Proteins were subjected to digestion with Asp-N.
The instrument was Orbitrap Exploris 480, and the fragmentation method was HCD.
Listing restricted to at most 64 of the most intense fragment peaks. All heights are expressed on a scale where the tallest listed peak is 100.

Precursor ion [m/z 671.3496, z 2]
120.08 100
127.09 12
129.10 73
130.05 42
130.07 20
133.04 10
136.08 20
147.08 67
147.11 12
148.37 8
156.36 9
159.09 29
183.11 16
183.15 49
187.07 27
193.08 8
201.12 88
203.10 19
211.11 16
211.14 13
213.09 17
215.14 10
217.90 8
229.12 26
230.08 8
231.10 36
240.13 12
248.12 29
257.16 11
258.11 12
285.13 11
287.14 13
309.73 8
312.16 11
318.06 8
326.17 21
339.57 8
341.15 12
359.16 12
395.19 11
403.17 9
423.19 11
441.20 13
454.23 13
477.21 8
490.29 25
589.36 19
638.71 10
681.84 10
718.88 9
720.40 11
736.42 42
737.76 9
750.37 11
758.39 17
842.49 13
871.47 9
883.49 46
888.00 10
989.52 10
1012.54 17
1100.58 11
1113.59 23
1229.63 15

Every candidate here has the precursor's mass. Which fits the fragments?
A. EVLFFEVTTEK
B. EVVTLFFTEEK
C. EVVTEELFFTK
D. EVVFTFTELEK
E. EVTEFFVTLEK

E, namely EVTEFFVTLEK.

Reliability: firm
Matched peaks:
mz,ion
120.08,F immonium
129.10,y1-H2O
147.11,y1
201.12,a2
211.11,b2-H2O
229.12,b2
312.16,b3-H2O
441.20,b4-H2O
490.29,y4
589.36,y5
736.42,y6
883.49,y7
1012.54,y8
1113.59,y9